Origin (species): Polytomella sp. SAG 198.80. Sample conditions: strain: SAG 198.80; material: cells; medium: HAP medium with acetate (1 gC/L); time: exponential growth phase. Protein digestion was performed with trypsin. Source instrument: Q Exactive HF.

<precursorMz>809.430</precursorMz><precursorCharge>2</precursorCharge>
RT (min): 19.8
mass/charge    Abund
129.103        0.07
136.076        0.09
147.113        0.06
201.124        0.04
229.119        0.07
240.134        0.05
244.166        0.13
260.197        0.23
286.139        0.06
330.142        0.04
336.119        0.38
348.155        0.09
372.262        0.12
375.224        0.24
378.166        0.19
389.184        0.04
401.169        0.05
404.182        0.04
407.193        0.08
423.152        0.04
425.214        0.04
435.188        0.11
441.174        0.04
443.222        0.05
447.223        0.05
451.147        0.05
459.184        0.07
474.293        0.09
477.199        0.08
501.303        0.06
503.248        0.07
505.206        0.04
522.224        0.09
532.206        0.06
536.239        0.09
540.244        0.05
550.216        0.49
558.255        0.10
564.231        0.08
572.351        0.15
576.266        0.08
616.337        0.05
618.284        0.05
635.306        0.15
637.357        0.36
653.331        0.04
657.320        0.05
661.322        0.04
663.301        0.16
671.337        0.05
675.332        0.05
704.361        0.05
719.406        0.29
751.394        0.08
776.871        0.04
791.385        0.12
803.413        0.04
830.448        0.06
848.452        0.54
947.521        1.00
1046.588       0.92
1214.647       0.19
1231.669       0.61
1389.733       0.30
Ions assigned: 147.113 is y1, 244.166 is y2, 372.262 is y3, 501.303 is y4, 719.406 is y6, 848.452 is y7, 947.521 is y8, 1046.588 is y9, 1231.669 is y11, 616.337 is y11^2, 1389.733 is y13, 229.119 is b2, 286.139 is b3, 671.337 is b7, 129.103 is y1-H2O, 830.448 is y7-H2O, 1214.647 is y11-NH3, 653.331 is b7-H2O, 201.124 is a2, 330.142 is int(EFA-H2O), 348.155 is int(EFA), 447.223 is int(VEFA), 477.199 is int(EFAE)
Match: IDGTGQVVEFAEKPK, firm
Modifications: none; Formula: C72H116N18O24; Cleavages seen: 11 of 14; Protein: glucose-1-phosphate adenylyltransferase (PPAR00522_LOCUS19356, A0A7S0VIV1); Protein positions: 251-265; Precursor neutral mass: 1616.845 Da; Order not shown by the fragments: I1-D2, G5-Q6, F10-A11